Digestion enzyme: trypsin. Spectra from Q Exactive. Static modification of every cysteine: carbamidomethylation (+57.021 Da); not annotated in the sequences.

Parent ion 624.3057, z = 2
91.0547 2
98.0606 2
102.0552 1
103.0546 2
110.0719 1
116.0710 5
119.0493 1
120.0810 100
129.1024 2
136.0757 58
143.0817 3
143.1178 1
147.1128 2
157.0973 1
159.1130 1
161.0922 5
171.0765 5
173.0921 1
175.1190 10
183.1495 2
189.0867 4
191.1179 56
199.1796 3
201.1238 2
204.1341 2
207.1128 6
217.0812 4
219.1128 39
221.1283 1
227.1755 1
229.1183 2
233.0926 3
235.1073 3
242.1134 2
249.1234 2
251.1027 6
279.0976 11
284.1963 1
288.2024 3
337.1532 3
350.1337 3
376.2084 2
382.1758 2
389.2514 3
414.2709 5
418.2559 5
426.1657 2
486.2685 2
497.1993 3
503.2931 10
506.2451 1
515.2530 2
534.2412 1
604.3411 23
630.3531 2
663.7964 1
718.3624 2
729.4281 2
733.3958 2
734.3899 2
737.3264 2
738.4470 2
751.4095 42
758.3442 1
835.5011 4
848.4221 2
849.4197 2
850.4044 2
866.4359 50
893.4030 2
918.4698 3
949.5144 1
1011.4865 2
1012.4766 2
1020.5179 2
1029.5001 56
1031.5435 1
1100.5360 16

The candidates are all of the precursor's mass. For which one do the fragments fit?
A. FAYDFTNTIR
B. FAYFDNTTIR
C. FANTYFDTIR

A, FAYDFTNTIR.

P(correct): 0.99
Marked peaks:
* 120.0810 = immonium F
* 136.0757 = immonium Y
* 191.1179 = a2
* 1029.5001 = y8
* 866.4359 = y7
* 751.4095 = y6
* 219.1128 = b2
* 604.3411 = y5
* 1100.5360 = y9
* 279.0976 = internal YD
* 503.2931 = y4
* 175.1190 = y1
* 207.1128 = internal AY-CO
* 251.1027 = internal YD-CO
* 235.1073 = internal AY
* 389.2514 = y3
* 350.1337 = internal AYD
* 497.1993 = b4
* 288.2024 = y2
* 1012.4766 = y8-NH3
* 426.1657 = internal YDF
* 1011.4865 = y8-H2O
* 382.1758 = b3
* 249.1234 = internal FT
* 734.3899 = y6-NH3
* 733.3958 = y6-H2O
* 848.4221 = y7-H2O
* 486.2685 = y4-NH3
* 515.2530 = y8^2+
* 376.2084 = y6^2+
* 221.1283 = internal FT-CO
* 506.2451 = y8-H2O^2+